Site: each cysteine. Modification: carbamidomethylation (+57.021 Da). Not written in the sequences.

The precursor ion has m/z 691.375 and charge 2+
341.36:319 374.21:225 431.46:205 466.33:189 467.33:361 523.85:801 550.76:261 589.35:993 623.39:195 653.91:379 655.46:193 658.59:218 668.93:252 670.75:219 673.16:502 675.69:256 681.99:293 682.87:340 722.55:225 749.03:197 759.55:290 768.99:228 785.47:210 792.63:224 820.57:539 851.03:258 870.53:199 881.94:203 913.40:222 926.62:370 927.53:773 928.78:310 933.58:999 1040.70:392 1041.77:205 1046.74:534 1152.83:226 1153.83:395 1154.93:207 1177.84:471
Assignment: none found
Observed mass: 1380.735 Da

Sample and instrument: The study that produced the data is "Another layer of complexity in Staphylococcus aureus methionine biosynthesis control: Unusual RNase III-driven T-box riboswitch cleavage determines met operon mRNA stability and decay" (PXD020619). The sample was obtained from Staphylococcus aureus subsp. aureus str. Newman. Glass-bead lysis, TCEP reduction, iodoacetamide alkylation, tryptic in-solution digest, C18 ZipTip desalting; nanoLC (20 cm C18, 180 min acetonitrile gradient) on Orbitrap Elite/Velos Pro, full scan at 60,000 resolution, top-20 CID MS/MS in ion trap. Digested with trypsin. Note that fragmentation was by CID. Fragments were measured at unit resolution, so match them within 0.5 m/z.